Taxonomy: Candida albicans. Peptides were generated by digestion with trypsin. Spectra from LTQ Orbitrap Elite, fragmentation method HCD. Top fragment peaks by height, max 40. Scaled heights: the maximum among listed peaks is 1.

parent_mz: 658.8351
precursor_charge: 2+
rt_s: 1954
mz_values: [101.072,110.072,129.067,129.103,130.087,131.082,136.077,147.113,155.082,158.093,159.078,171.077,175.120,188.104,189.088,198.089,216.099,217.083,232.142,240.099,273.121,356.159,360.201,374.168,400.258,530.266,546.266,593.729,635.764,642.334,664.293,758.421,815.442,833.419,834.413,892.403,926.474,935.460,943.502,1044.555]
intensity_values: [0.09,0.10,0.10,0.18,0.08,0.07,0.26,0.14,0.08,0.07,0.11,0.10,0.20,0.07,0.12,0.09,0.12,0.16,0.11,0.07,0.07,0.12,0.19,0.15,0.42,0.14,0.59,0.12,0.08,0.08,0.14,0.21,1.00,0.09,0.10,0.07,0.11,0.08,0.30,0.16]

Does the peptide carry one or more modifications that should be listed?
No, nothing to report.

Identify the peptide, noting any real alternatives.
{"ASNTQGVLGEQGR": "almost certain"}

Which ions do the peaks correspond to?
101.072: immonium Q, 131.082: a2, 158.093: y1-17, 159.078: b2, 175.120: y1, 188.104: internal-NT-28, 198.089: internal-NT-18, 216.099: internal-NT, 232.142: y2, 273.121: b3, 356.159: b4-18, 360.201: y3, 374.168: b4, 546.266: y5, 758.421: y7, 815.442: y8, 926.474: y9-17, 943.502: y9, 1044.555: y10

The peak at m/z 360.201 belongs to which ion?
m/z 360.201 is assigned as y3, that is, the last 3 residues (QGR), charge 1+.

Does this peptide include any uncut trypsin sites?
None were missed.

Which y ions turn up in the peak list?
y1, y2, y3, y5, y7, y8, y9 and y10.